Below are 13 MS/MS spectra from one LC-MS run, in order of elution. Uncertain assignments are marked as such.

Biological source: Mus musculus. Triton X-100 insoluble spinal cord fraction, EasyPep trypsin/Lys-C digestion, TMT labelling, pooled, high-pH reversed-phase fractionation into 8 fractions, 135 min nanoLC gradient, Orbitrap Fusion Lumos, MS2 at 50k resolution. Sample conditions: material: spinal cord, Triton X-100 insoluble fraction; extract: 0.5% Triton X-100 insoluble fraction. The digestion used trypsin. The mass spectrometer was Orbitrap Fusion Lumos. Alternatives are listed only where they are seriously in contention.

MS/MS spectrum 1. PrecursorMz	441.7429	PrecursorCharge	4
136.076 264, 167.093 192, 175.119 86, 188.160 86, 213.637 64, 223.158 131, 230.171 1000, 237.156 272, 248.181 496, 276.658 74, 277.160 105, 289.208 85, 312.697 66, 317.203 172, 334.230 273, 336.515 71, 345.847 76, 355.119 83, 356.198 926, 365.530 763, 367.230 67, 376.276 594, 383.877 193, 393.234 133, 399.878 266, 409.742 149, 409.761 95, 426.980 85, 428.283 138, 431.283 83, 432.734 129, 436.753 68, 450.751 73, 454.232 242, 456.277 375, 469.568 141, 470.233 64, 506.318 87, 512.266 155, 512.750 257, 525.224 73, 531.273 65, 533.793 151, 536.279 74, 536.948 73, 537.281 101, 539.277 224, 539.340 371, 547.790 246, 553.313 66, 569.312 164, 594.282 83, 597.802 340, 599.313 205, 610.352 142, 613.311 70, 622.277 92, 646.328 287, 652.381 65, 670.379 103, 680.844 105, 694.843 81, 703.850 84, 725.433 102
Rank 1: (+229.16)-SRPGLC(+57.02)H(+57.02)MYK(+229.16) (fairly confident)
Annotation:
376.276: y1
539.340: y2
670.379: y3
432.734: y4++
512.750: y5++
597.802: y7++
646.328: y8++
317.203: b1
237.156: b2++
450.751: b6++
547.790: b7++
365.530: b7+++
613.311: b8++
694.843: b9++
456.277: b2-NH3
610.352: b4-NH3
539.277: b7-NH3++
289.208: a1
355.119: int. C(+57.02)H(+57.02)
525.224: int. GLC(+57.02)H(+57.02)
622.277: int. PGLC(+57.02)H(+57.02)
136.076: imm. Y
230.171: intact tag

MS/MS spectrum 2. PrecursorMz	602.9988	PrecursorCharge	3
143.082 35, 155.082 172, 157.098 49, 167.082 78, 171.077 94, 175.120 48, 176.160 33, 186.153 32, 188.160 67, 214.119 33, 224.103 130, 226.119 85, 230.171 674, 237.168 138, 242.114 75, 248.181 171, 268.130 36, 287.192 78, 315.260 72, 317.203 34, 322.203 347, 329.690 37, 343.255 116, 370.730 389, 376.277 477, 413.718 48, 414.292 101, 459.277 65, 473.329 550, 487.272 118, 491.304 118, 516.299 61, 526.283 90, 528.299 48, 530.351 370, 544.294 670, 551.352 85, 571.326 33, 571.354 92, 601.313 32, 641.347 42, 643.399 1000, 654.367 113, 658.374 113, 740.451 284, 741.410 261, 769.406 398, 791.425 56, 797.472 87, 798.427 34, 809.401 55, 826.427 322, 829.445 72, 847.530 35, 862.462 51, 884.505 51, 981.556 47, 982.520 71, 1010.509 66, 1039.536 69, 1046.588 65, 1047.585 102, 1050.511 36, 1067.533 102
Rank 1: (+229.16)-GP(+15.99)SGPQGPSGPP(+15.99)GPK(+229.16) (leaning)
Annotation:
376.277: y1
473.329: y2
237.168: y2++
530.351: y3
643.399: y4
322.203: y4++
740.451: y5
370.730: y5++
797.472: y6
884.505: y7
981.556: y8
287.192: b1
487.272: b3
544.294: b4
641.347: b5
769.406: b6
826.427: b7
1010.509: b9
1067.533: b10
526.283: b4-H2O
809.401: b7-NH3
1050.511: b10-NH3
459.277: a3
516.299: a4
741.410: a6
798.427: a7
982.520: a9
1039.536: a10
143.082: int. P(+15.99)G-CO
155.082: int. GP
171.077: int. P(+15.99)G
224.103: int. SGP-H2O
226.119: int. PQ
242.114: int. SGP
268.130: int. GPP(+15.99)
230.171: intact tag

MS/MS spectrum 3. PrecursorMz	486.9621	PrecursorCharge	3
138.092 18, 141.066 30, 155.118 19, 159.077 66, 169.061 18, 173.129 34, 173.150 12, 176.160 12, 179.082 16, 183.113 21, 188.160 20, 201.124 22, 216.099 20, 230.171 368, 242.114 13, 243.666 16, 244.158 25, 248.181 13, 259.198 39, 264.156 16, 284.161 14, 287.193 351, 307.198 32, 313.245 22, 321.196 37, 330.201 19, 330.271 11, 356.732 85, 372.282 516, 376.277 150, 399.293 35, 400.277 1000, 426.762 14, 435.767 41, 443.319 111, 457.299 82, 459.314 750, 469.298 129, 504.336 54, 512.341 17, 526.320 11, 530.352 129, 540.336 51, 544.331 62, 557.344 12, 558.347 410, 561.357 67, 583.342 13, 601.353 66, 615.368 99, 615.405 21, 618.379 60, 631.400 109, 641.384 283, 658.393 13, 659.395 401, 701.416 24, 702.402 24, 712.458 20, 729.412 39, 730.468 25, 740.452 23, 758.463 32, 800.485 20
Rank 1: not identified

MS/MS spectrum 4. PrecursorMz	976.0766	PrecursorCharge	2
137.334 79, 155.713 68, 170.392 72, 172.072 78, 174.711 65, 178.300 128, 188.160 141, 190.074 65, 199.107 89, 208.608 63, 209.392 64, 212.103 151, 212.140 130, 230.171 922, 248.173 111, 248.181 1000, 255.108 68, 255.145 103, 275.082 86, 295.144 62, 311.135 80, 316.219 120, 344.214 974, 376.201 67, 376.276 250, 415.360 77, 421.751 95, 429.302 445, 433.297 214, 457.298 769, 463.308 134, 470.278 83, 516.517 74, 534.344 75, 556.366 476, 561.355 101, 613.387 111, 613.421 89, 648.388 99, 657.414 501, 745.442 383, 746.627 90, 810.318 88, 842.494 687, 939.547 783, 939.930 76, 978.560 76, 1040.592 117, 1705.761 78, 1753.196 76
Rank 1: (+229.16)-NIVTPRTPPPSQGK(+229.16) via the M+1 peak (fairly confident)
Annotation:
376.276: y1
433.297: y2
561.355: y3
648.388: y4
745.442: y5
842.494: y6
939.547: y7
470.278: y7++
1040.592: y8
344.214: b1
457.298: b2
556.366: b3
657.414: b4
316.219: a1
429.302: a2
199.107: int. TP
230.171: intact tag

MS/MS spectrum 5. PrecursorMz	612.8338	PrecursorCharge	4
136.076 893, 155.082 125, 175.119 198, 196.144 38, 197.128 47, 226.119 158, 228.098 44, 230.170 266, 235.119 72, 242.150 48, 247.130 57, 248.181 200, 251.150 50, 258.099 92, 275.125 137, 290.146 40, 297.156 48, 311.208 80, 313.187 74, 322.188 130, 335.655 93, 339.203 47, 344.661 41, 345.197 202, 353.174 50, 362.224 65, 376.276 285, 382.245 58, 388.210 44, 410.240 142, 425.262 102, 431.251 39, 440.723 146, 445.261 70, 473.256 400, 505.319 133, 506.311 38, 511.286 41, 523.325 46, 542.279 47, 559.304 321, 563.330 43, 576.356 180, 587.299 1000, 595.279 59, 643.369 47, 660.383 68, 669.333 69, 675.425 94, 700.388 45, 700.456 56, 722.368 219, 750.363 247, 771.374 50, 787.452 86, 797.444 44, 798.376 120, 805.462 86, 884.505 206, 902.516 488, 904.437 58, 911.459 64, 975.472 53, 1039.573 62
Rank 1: (+229.16)-DQNYPGAIAIHHP(+15.99)NVAEK(+229.16) (tentative)
Annotation:
376.276: y1
505.319: y2
576.356: y3
675.425: y4
902.516: y6
1039.573: y7
345.197: b1
473.256: b2
587.299: b3
750.363: b4
904.437: b6
975.472: b7
884.505: y6-H2O
511.286: y7-H2O++
445.261: a2
559.304: a3
722.368: a4
155.082: int. PG
226.119: int. PGA
228.098: int. P(+15.99)N
242.150: int. GAI
247.130: int. HH-CO
251.150: int. IH
275.125: int. HH
313.187: int. GAIA
322.188: int. AIH
339.203: int. PGAI
388.210: int. IHH
410.240: int. PGAIA
523.325: int. PGAIAI
136.076: imm. Y
230.170: intact tag

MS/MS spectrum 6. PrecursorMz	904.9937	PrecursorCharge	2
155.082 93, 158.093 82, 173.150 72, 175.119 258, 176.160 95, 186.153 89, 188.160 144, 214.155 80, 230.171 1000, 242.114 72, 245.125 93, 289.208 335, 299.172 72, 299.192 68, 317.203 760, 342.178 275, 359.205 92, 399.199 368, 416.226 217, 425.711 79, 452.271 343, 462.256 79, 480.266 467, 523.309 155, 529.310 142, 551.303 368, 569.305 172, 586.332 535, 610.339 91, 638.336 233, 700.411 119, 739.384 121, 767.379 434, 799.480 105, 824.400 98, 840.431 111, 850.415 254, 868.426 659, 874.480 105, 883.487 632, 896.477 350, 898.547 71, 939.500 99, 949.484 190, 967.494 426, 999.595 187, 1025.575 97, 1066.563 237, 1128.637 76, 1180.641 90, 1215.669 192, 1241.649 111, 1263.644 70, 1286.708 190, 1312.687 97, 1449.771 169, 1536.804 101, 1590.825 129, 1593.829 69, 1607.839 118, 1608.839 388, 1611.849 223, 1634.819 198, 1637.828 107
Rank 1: (+229.16)-SYASETVVR(+0.98)GLGPSR (fairly confident)
Annotation:
175.119: y1
359.205: y3
416.226: y4
529.310: y5
586.332: y6
317.203: b1
480.266: b2
551.303: b3
638.336: b4
767.379: b5
868.426: b6
967.494: b7
1066.563: b8
158.093: y1-NH3
245.125: y2-NH3
342.178: y3-NH3
399.199: y4-NH3
569.305: y6-NH3
1025.575: y10-NH3
1241.649: y12-NH3
1312.687: y13-NH3
462.256: b2-H2O
850.415: b6-H2O
949.484: b7-H2O
1263.644: b10-NH3
289.208: a1
452.271: a2
523.309: a3
610.339: a4
739.384: a5
840.431: a6
939.500: a7
896.477: parent-NH3++
155.082: int. GP
242.114: int. GPS
230.171: intact tag

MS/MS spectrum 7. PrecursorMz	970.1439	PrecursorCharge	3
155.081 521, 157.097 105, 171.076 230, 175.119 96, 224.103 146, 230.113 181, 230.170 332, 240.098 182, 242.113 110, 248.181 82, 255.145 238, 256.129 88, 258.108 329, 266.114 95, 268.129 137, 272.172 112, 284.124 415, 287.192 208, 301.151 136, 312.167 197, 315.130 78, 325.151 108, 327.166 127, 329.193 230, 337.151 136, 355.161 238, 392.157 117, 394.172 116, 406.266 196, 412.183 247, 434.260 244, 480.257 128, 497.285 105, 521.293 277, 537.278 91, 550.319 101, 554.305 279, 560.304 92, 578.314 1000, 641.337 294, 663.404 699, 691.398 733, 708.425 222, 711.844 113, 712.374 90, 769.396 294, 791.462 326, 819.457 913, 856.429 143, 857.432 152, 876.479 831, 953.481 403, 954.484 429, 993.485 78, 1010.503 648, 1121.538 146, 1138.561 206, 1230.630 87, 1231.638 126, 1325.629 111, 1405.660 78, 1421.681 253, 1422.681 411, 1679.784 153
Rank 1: (+229.16)-GFSGLQGPP(+15.99)GSP(+15.99)GSPGEQGPSGASGPAGPR (tentative) / (+229.16)-GFSGLQGPP(+15.99)GSPGSP(+15.99)GEQGPSGASGPAGPR (doubtful)
Annotation (first sequence):
175.119: y1
272.172: y2
329.193: y3
497.285: y5
554.305: y6
641.337: y7
712.374: y8
769.396: y9
856.429: y10
953.481: y11
1010.503: y12
1138.561: y13
1421.681: y16
287.192: b1
434.260: b2
521.293: b3
578.314: b4
691.398: b5
819.457: b6
876.479: b7
1230.630: b11
255.145: y2-NH3
312.167: y3-NH3
480.257: y5-NH3
537.278: y6-NH3
993.485: y12-NH3
1121.538: y13-NH3
560.304: b4-H2O
406.266: a2
550.319: a4
663.404: a5
791.462: a6
155.081: int. GP
171.076: int. P(+15.99)G
224.103: int. GSP-H2O
230.113: int. EQ-CO
240.098: int. EQ-H2O
242.113: int. GSP
258.108: int. EQ
266.114: int. PGE-H2O
268.129: int. GPP(+15.99)
284.124: int. PGE
315.130: int. GEQ
325.151: int. GPP(+15.99)G
355.161: int. PP(+15.99)GS
412.183: int. PGEQ
230.170: intact tag
857.432: y10 isotope
954.484: y11 isotope
1231.638: b11 isotope
1422.681: y16 isotope

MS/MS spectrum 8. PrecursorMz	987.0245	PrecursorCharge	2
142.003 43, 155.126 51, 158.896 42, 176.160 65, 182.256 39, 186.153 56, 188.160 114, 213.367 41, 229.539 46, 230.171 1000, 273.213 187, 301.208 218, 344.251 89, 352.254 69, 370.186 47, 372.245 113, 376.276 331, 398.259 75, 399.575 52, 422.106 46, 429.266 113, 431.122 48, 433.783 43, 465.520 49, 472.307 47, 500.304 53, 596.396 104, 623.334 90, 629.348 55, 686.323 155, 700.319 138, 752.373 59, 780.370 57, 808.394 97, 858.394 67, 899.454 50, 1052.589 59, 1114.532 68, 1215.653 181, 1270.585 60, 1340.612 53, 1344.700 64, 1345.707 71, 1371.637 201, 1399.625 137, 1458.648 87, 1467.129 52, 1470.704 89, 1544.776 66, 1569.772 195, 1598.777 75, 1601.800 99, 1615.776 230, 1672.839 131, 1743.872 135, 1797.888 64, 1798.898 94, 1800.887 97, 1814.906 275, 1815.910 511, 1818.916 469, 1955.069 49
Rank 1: (+229.16)-AAGAEEYAQQEVVK(+229.16) with a sodium ion in place of a proton (+21.982 Da); the site is not settled (fairly confident)
Annotation:
376.276: y1
1344.700: y9
1544.776: y11
1601.800: y12
1672.839: y13
301.208: b1
372.245: b2
429.266: b3
500.304: b4
629.348: b5
780.370: b6
1270.585: b10
1399.625: b11
273.213: a1
344.251: a2
472.307: a4
752.373: a6
1371.637: a11
230.171: intact tag
1345.707: y9 isotope

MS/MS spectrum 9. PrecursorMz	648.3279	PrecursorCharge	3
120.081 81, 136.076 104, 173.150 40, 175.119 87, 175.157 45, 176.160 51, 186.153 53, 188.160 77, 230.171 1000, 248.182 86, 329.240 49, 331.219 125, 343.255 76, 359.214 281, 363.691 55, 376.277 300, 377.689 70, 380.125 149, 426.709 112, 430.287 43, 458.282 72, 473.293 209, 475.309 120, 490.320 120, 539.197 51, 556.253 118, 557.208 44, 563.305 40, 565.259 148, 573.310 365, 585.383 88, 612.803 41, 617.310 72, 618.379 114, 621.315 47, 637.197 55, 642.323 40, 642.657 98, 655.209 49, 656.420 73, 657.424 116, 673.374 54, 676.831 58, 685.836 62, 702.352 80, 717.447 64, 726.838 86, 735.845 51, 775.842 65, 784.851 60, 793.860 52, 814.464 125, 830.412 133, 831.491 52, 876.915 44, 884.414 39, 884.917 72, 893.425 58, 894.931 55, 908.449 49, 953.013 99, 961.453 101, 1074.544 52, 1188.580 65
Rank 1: not identified

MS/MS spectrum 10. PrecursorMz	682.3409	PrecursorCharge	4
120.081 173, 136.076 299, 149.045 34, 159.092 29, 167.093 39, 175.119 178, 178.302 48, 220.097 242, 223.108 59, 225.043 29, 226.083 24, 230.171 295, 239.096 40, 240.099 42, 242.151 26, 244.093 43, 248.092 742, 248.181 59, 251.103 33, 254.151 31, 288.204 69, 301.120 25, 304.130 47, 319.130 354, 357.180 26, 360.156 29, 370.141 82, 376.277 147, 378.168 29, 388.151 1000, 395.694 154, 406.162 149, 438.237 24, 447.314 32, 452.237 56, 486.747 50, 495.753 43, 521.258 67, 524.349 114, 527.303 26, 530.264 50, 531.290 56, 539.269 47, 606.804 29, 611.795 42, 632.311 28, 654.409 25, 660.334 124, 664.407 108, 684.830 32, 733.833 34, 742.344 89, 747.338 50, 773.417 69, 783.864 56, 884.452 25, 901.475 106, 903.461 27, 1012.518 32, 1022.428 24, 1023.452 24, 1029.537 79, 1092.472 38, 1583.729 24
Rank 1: (+229.16)-H(+57.02)NHDLSSYQDTIQQLENELR (doubtful) / (+229.16)-HNH(+57.02)DLSSYQDTIQQLENELR (doubtful)
Annotation (first sequence):
175.119: y1
288.204: y2
531.290: y4
660.334: y5
773.417: y6
901.475: y7
1029.537: y8
395.694: b4++
903.461: b5
452.237: b5++
495.753: b6++
539.269: b7++
684.830: b9++
742.344: b10++
884.452: y7-NH3
1012.518: y8-NH3
486.747: b6-H2O++
530.264: b7-H2O++
611.795: b8-H2O++
733.833: b10-NH3++
783.864: b11-H2O++
357.180: int. LEN
136.076: imm. Y
230.171: intact tag

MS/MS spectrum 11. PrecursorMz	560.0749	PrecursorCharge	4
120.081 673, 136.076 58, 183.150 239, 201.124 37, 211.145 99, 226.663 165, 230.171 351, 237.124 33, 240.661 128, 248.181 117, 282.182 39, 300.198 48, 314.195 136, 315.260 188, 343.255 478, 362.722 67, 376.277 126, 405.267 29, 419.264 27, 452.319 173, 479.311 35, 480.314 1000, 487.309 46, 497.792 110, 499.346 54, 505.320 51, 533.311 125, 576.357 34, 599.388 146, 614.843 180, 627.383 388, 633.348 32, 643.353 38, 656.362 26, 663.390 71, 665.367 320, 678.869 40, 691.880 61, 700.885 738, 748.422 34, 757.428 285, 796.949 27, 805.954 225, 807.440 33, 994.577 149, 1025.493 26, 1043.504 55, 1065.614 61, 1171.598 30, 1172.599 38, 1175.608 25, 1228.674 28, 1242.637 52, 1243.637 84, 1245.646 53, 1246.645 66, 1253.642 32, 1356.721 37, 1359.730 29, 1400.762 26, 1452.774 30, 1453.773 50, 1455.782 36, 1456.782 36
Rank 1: no confident match

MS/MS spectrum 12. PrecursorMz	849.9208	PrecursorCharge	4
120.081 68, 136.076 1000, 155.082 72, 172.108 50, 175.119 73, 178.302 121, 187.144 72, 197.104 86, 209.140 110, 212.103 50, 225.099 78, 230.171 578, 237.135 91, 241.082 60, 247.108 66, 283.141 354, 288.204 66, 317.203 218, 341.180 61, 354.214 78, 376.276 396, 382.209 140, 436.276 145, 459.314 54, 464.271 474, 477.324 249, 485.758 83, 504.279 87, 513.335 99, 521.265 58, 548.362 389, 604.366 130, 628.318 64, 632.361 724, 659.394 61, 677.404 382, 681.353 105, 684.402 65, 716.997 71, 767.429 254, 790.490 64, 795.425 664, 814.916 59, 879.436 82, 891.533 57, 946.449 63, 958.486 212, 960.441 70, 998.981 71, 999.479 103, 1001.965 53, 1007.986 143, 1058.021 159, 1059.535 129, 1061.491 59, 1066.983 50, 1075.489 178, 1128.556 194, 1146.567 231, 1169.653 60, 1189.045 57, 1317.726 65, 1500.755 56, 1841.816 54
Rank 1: (+229.16)-SFPAYYTSHVQEEQTEVEETIEATK(+229.16) plus a sodium ion in place of a proton (+21.982 Da), site not determined (fairly confident)
Annotation:
376.276: y1
477.324: y2
548.362: y3
677.404: y4
790.490: y5
891.533: y6
1500.755: y11
814.916: y12++
879.436: y13++
1007.986: y15++
317.203: b1
464.271: b2
632.361: b4
795.425: b5
958.486: b6
1059.535: b7
1146.567: b8
999.479: b15++
1189.045: b18++
459.314: y2-H2O
659.394: y4-H2O
998.981: y15-H2O++
1128.556: b8-H2O
436.276: a2
604.366: a4
767.429: a5
197.104: int. SH-CO
209.140: int. HV-CO
225.099: int. SH
237.135: int. HV
120.081: imm. F
136.076: imm. Y
230.171: intact tag

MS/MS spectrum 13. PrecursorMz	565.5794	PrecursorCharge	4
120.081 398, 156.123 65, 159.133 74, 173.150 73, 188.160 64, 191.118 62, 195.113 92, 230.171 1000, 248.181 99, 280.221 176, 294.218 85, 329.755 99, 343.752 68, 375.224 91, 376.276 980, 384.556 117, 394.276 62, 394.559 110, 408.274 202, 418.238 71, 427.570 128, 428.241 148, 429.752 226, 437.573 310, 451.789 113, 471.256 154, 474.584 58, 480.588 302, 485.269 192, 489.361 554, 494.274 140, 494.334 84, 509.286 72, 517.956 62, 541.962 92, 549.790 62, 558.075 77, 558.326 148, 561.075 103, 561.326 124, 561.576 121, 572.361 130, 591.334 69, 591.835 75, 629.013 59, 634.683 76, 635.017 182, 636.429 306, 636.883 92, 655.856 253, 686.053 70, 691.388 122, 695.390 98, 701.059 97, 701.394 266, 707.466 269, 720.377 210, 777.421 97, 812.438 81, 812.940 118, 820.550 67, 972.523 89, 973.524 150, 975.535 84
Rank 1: (+229.16)-K(+229.16)VESLQEEIAFLK(+229.16), carrying a calcium ion in place of two protons (+37.947 Da) at an undetermined site (fairly confident)
Annotation:
376.276: y1
489.361: y2
636.429: y3
707.466: y4
820.550: y5
494.274: y6++
294.218: b1++
343.752: b2++
408.274: b3++
451.789: b4++
572.361: b6++
636.883: b7++
720.377: b8++
812.438: b10++
485.269: y6-H2O++
549.790: y7-H2O++
561.075: parent-H2O++++
561.326: parent-NH3++++
120.081: imm. F
230.171: intact tag
561.576: parent-NH3++++ isotope
812.940: b10++ isotope